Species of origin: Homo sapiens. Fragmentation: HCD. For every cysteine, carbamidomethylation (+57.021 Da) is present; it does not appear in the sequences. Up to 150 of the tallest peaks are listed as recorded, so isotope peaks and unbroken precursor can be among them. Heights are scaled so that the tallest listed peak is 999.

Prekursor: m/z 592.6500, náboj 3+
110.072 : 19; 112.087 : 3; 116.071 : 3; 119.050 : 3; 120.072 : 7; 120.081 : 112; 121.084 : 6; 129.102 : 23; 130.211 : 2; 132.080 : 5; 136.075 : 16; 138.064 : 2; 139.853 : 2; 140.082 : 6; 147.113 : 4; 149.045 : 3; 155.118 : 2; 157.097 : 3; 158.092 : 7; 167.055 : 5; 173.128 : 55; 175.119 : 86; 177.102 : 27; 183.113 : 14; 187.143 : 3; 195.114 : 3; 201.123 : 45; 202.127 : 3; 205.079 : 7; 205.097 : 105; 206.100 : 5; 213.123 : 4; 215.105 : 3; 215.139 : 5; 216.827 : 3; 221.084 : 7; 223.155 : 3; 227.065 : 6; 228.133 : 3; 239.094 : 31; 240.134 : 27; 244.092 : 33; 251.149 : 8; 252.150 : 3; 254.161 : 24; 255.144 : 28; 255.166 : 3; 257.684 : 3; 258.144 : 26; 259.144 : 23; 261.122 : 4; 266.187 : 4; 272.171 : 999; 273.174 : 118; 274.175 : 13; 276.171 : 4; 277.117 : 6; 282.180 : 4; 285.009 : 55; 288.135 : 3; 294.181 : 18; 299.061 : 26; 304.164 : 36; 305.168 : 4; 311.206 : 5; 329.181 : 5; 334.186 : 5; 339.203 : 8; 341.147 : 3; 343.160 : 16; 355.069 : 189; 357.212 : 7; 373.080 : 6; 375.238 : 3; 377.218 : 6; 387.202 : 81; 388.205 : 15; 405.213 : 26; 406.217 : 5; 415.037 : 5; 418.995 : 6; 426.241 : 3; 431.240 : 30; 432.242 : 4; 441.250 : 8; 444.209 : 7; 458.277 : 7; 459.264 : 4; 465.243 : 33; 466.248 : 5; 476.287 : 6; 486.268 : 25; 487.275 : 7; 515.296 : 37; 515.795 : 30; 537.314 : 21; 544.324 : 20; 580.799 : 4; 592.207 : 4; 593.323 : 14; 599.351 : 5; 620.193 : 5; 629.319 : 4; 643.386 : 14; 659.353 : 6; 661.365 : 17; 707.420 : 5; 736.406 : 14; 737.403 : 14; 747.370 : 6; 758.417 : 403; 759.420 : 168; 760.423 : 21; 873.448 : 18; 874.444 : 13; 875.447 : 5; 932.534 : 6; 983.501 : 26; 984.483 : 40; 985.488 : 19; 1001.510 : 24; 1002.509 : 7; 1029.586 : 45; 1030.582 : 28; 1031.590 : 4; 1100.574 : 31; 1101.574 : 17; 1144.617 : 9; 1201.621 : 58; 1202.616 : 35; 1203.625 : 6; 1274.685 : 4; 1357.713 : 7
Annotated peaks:
imm H 110.072
imm R-NH3 112.087
imm F 120.081
imm F M+1 121.084
internal GV-CO 129.102
internal GV 157.097
y1-NH3 158.092
internal VT-CO 173.128
y1 175.119
a2 177.102
internal VT-H2O 183.113
internal PP 195.114
internal VT 201.123
internal VT M+1 202.127
b2 205.097
b2 M+1 206.100
internal HI-CO 223.155
internal VQ 228.133
internal GVT-H2O 240.134
internal QD 244.092
internal HI 251.149
internal HI M+1 252.150
y2-H2O 254.161
y2-NH3 255.144
y2-H2O M+1 255.166
internal GVT 258.144
y2 272.171
y2 M+1 273.174
y2 M+2 274.175
a3 276.171
internal PPV 294.181
b3 304.164
b3 M+1 305.168
internal TVQ 329.181
internal PVH 334.186
internal QDP 341.147
internal VQD 343.160
internal GVTV 357.212
a4 377.218
y3 387.202
y3 M+1 388.205
b4 405.213
b4 M+1 406.217
internal PPVH 431.240
internal PPVH M+1 432.242
internal TVQD 444.209
internal HIVD 465.243
internal HIVD M+1 466.248
y4 486.268
y4 M+1 487.275
y9(2+) 515.296
y9(2+) M+1 515.795
internal PPVHI 544.324
b11-NH3(2+) 580.799
y5 599.351
internal PVHIVD 661.365
y6 736.406
b7 747.370
y8 932.534
y9 1029.586
y9 M+1 1030.582
y9 M+2 1031.590
y10 1144.617
Ranked matches:
1. FGVTVQDPPVHIVDPR [0.99]
Precursor mass error: -4.8 ppm
Intensity explained: 61%
Backbone bonds with an ion: 12 of 15
Observed mass: 1774.928 Da
Residues the ladder does not order: F1-G2, V5-Q6, P9-V10